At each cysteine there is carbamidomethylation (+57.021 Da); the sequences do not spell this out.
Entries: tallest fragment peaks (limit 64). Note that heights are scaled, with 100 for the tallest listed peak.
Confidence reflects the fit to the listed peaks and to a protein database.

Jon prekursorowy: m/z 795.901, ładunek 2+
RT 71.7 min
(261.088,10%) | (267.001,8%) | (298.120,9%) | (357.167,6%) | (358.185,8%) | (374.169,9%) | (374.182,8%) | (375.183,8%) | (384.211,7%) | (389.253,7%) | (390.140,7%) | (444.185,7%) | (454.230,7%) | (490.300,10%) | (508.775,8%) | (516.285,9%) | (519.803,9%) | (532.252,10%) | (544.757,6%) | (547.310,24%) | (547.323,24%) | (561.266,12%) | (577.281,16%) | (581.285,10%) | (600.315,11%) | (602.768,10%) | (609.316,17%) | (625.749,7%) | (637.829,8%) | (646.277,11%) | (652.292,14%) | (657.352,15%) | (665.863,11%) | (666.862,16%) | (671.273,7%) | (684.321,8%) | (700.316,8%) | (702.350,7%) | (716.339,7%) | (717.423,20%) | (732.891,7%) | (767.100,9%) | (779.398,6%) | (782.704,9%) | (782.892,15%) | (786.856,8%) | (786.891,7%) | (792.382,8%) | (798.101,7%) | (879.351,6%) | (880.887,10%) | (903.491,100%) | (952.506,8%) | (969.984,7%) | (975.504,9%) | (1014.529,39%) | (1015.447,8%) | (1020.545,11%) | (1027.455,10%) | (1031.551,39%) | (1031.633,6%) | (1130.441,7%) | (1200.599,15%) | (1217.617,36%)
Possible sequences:
* EMIWQGEGIGTLTR (0.70)
* EMIWQGEGLGTLTR (0.25)
These differ only by I and L, which have the same mass.
Observed mass: 1589.787 Da
Fragment matches (first sequence): {"261.088": "b2", "374.169": "b3", "389.253": "y3", "490.300": "y4", "516.285": "y10++", "547.323": "y5", "600.315": "y11-H2O++", "609.316": "y11++", "657.352": "y12-NH3++", "665.863": "y12++", "671.273": "b5-NH3", "717.423": "y7", "786.891": "p-H2O++", "903.491": "y9", "1014.529": "y10-NH3", "1027.455": "b9-NH3", "1031.551": "y10", "1200.599": "y11-NH3", "1217.617": "y11"}

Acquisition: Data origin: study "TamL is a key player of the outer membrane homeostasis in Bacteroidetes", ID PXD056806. Species sampled: Flavobacterium johnsoniae. The proteins underwent trypsin digestion. Acquisition was done on timsTOF Pro.